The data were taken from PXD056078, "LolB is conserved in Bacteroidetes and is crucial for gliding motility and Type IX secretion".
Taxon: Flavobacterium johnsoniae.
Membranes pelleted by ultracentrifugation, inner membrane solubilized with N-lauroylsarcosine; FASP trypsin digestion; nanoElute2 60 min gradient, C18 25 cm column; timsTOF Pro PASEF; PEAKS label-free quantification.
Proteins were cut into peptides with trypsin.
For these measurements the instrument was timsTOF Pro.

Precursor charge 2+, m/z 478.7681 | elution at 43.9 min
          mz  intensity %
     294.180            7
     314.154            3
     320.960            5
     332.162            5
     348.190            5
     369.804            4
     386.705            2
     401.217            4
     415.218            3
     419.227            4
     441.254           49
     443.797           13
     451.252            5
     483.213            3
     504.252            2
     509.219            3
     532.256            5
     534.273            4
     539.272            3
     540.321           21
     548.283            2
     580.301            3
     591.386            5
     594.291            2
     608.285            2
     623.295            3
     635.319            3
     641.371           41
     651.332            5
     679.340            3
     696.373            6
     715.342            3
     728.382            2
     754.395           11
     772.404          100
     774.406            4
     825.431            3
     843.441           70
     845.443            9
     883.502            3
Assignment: IAMTVFFK
Confidence in the match: 99%
Mods: none
Monoisotopic mass: 955.5201 Da
Error: +1.6 ppm
Explained intensity: 74%
Source protein: Cell division protein FtsX (ftsX, A5FMG4)
Protein positions: 52-59
Observed mass: 955.522 Da
Peaks accounted for: [(294.180, "y_2"), (314.154, "internal-MTV-H2O"), (332.162, "internal-MTV"), (348.190, "internal-TVF"), (386.705, "y_6^2"), (441.254, "y_3"), (540.321, "y_4"), (641.371, "y_5"), (754.395, "y_6-H2O"), (772.404, "y_6"), (825.431, "y_7-H2O"), (843.441, "y_7")]